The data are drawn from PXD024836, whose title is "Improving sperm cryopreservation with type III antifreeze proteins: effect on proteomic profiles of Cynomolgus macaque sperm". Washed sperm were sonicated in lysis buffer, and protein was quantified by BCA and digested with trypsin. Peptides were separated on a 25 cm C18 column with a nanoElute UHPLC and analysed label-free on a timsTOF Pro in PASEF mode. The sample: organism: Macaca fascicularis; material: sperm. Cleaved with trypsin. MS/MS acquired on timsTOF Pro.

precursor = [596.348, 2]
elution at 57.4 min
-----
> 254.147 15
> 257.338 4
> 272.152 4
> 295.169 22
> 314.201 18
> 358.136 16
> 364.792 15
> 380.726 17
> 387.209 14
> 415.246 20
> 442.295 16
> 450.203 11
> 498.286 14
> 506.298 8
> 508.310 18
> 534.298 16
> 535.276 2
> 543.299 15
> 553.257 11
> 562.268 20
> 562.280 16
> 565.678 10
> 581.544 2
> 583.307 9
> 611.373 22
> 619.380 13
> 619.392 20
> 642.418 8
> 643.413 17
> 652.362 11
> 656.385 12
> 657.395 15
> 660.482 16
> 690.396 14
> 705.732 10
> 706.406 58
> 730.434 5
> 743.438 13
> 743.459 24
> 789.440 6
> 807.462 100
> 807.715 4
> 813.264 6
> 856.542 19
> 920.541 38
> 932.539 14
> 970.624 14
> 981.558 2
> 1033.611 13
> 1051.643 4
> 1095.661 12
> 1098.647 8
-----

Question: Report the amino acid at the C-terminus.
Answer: It is lysine (K).

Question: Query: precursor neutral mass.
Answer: Subtract 1.00728 from the m/z and multiply the result by 2: 1190.681 Da.

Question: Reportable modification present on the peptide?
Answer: Yes. On the peptide: oxidation on M8.

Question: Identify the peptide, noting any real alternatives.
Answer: ASLLTSLM[+15.9949]LVK (0.99)

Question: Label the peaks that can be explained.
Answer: 254.147 (b3-H2O), 506.298 (y4), 508.310 (y9-H2O++), 619.380 (y5), 642.418 (y6-CH4SO), 706.406 (y6), 743.459 (y7-CH4SO), 789.440 (y7-H2O), 807.462 (y7), 856.542 (y8-CH4SO), 920.541 (y8)

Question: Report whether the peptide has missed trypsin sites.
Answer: No site was missed.

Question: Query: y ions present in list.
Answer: y4, y5, y6, y7 and y8.